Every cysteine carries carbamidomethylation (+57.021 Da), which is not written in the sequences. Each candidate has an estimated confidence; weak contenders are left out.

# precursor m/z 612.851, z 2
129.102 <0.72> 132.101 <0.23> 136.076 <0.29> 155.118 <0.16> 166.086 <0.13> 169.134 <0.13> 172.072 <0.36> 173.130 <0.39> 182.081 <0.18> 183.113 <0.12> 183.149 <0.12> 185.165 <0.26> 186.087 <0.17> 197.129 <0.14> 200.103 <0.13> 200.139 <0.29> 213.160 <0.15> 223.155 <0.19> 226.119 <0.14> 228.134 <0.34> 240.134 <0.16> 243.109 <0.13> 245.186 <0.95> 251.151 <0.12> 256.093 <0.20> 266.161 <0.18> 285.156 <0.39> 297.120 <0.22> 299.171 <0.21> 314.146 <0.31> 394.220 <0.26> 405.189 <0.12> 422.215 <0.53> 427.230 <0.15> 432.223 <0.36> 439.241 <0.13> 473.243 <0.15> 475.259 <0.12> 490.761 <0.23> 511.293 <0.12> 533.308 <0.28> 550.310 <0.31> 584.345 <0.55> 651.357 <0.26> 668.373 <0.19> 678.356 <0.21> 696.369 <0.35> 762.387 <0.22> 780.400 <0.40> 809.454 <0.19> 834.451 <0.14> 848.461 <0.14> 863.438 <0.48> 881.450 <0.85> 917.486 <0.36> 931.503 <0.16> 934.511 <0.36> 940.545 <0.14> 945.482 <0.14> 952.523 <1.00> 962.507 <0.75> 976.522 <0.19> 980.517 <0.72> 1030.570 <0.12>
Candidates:
- NGLHKTETVLL, 0.99
Theoretical neutral mass: 1223.6874 Da
Explained intensity: 52%
From protein: Probable GMP synthase [glutamine-hydrolyzing] (gmps-1, Q09580)
Protein positions: 175-185
Organism: Caenorhabditis elegans
Precursor neutral mass: 1223.687 Da
Identified fragments:
129.102 <0.72>(unassigned) 132.101 <0.23>(y1) 136.076 <0.29>(unassigned) 155.118 <0.16>(unassigned) 166.086 <0.13>(unassigned) 169.134 <0.13>(unassigned) 172.072 <0.36>(b2) 173.130 <0.39>(unassigned) 182.081 <0.18>(unassigned) 183.113 <0.12>(unassigned) 183.149 <0.12>(unassigned) 185.165 <0.26>(VL-CO internal) 186.087 <0.17>(unassigned) 197.129 <0.14>(unassigned) 200.103 <0.13>(unassigned) 200.139 <0.29>(unassigned) 213.160 <0.15>(VL internal) 223.155 <0.19>(LH-CO internal) 226.119 <0.14>(unassigned) 228.134 <0.34>(unassigned) 240.134 <0.16>(unassigned) 243.109 <0.13>(unassigned) 245.186 <0.95>(y2) 251.151 <0.12>(LH internal) 256.093 <0.20>(unassigned) 266.161 <0.18>(HK internal) 285.156 <0.39>(b3) 297.120 <0.22>(unassigned) 299.171 <0.21>(unassigned) 314.146 <0.31>(unassigned) 394.220 <0.26>(a4) 405.189 <0.12>(b4-NH3) 422.215 <0.53>(b4) 427.230 <0.15>(unassigned) 432.223 <0.36>(b8-H2O²⁺) 439.241 <0.13>(unassigned) 473.243 <0.15>(unassigned) 475.259 <0.12>(unassigned) 490.761 <0.23>(b9²⁺) 511.293 <0.12>(unassigned) 533.308 <0.28>(unassigned) 550.310 <0.31>(b5) 584.345 <0.55>(unassigned) 651.357 <0.26>(b6) 668.373 <0.19>(unassigned) 678.356 <0.21>(unassigned) 696.369 <0.35>(unassigned) 762.387 <0.22>(b7-H2O) 780.400 <0.40>(b7) 809.454 <0.19>(unassigned) 834.451 <0.14>(unassigned) 848.461 <0.14>(unassigned) 863.438 <0.48>(b8-H2O) 881.450 <0.85>(b8) 917.486 <0.36>(unassigned) 931.503 <0.16>(unassigned) 934.511 <0.36>(unassigned) 940.545 <0.14>(y8) 945.482 <0.14>(unassigned) 952.523 <1.00>(a9) 962.507 <0.75>(b9-H2O) 976.522 <0.19>(unassigned) 980.517 <0.72>(b9) 1030.570 <0.12>(unassigned)

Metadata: The sample originates from Caenorhabditis elegans. Experimental condition: strain: syp-4::ha(ie29); gfp::cosa-1(meIs8); genotype: HA-tagged SYP-4, GFP-tagged COSA-1; material: meiotic nuclei from germline; time: young adult (48 hours after L1); medium: peptone-enriched nematode growth medium with E. coli OP50; treatment: bait: anti-HA antibody (SYP-4::HA); extract: anti-HA immunoprecipitation, in-gel digestion. Digestion of the proteins employed chymotrypsin.